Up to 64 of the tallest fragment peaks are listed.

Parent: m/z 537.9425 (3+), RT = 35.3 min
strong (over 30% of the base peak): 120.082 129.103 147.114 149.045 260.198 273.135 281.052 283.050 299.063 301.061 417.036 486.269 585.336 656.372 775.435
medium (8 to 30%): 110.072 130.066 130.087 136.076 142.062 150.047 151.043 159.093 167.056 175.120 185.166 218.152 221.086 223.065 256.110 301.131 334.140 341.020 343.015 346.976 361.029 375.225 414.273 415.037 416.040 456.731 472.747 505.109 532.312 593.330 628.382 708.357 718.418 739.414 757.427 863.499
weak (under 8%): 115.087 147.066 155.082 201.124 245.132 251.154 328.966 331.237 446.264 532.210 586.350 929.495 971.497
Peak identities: 147.114 y1, 120.082 imm. F, 260.198 y2, 129.103 y1-H2O, 656.372 b6, 486.269 b4, 585.336 b5, 130.087 y1-NH3, 708.357 y6, 757.427 b7, 739.414 b7-H2O, 593.330 y5, 334.140 internal DFA, 628.382 a6, 375.225 y3, 446.264 y4
ID: IRSEVATM(ox)DFADLK, probability 99%
Elemental formula: C69H114N18O24S
Mass error: +5.1 ppm
Share of listed intensity explained: 28%
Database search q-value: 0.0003
Source protein: Altered inheritance of mitochondria protein 9, mitochondrial (AIM9, P40053)
Organism: Saccharomyces cerevisiae
Residues whose order the peaks leave open: I1-E4

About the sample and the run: Sampled organism(s): Saccharomyces cerevisiae. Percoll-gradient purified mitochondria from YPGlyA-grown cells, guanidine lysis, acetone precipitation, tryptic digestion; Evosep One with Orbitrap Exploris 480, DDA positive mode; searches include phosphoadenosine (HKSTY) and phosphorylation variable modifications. The sample: material: mitochondria; genotype: fmp40 deletion; method: Orbitrap Exploris 480, DDA positive mode. The sample was digested using trypsin. Spectra were acquired by HCD fragmentation.